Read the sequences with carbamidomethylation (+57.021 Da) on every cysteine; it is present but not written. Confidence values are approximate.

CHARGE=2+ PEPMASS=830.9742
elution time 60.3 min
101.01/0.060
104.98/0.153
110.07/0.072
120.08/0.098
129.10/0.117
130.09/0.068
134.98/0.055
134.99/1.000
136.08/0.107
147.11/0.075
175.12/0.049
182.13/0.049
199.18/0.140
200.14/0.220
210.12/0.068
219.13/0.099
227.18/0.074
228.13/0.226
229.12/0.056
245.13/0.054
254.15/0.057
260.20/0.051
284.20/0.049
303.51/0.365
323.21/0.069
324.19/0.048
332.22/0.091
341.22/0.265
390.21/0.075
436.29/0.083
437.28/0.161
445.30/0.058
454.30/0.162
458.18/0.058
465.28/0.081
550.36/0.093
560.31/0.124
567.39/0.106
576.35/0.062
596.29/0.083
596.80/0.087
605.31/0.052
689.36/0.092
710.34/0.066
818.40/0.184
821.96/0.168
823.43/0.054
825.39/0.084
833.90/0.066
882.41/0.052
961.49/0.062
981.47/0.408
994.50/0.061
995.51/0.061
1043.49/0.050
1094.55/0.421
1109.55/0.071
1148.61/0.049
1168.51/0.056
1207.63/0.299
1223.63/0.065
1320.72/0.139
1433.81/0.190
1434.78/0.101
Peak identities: imm. Y (136.08); y1 (175.12); internal-LL-28 (199.18); a2 (200.14); b2-18 (210.12); internal-LL (227.18); b2 (228.13); b3-18 (323.21); b3-17 (324.19); b3 (341.22); y3 (390.21); b4-18 (436.29); b4-17 (437.28); b4 (454.30); b5-17 (550.36); y5 (560.31); b5 (567.39); y6 (689.36); y7 (818.40); prec-18^2 (821.96); y8 (981.47); y9 (1094.55); y10 (1207.63); y11 (1320.72); y12 (1433.81)
Putative IDs:
1) QVLLLLYEEGLSQR: fairly high
Modified residues: none
Calculated mass: 1659.9196 Da
Error: +8.6 ppm
Intensity explained: 50%
Protein match: Sigma-70 family RNA polymerase sigma factor (KB449_21710, A0ABT6TL45)
Measured neutral mass: 1659.934 Da
Residues the ladder does not order: Q1-V2, G10-L11, S12-Q13

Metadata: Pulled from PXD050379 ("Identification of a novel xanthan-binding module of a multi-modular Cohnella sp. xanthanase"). Organism: Cohnella sp. Conditions of this sample: strain: 56 VKM B-36720; genome: JAZDQE000000000; material: culture supernatant (secretome); extract: in-gel tryptic digest. Digestion was done with trypsin. Instrument: Q Exactive HF, HCD.